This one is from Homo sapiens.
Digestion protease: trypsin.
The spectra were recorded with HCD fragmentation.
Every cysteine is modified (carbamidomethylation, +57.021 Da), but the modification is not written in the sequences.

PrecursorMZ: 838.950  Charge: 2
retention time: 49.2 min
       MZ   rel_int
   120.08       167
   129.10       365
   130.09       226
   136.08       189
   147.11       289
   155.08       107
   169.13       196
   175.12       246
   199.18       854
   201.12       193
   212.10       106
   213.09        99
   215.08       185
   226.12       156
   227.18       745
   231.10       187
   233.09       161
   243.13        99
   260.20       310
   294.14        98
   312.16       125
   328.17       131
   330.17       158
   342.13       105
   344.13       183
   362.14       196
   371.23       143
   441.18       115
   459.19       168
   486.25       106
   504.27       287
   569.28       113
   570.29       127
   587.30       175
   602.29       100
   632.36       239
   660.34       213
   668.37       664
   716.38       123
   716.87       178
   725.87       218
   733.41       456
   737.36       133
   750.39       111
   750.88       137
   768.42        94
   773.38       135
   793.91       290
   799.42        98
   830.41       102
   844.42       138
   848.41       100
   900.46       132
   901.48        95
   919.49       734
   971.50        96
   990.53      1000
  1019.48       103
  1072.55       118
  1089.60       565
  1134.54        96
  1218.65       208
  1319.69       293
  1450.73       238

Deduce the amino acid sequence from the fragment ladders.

The uncharged mass of the precursor at m/z 838.950 (2+) is 1675.885 Da.

With water plus a proton (19.018) as the starting point, the y ladder from the C-terminus reads:
y1 147.11: +128.09 = K
y2 260.20: +113.09 = L/I
y4 504.27: +244.07 = a mass that would fit D + E, or M(+15.99) + P
y5 632.36: +128.09 = K
y6 733.41: +101.05 = T
y7 919.49: +186.08 = W
y8 990.53: +71.04 = A
y9 1089.60: +99.07 = V
y10 1218.65: +129.05 = E
y11 1319.69: +101.04 = T
y12 1450.73: +131.04 = M
The whole peptide (MH+) lies 226.16 above the last y ion, matching maybe L/I + L/I

Reading, N- to C-terminus: [gap 226.16]MTEVAWTK[gap 244.07]LK (unresolved stretches are given as masses). Leu and Ile weigh the same, so both are written L.

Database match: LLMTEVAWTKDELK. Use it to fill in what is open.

226.16 Da is LL, whose residues add up to 226.168.
244.07 Da is DE, whose residues add up to 244.070.
Its calculated mass is 1675.885 Da, and the precursor gives 1675.885.

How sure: confident, 99%
Labelled peaks: 129.10: y1-H2O, 130.09: y1-NH3, 147.11: y1, 199.18: a2, 213.09: internal-TE-H2O, 215.08: internal-MT-H2O, 227.18: b2, 231.10: internal-TE, 233.09: internal-MT, 243.13: internal-EL, 260.20: y2, 312.16: internal-TEV-H2O, 330.17: internal-TEV, 344.13: internal-MTE-H2O, 362.14: internal-MTE, 371.23: y3-H2O, 486.25: y4-H2O, 504.27: y4, 570.29: b5-H2O, 632.36: y5, 660.34: y11²⁺, 716.38: y6-NH3, 725.87: y12²⁺, 733.41: y6, 901.48: y7-H2O, 919.49: y7, 990.53: y8, 1089.60: y9, 1218.65: y10, 1319.69: y11, 1450.73: y12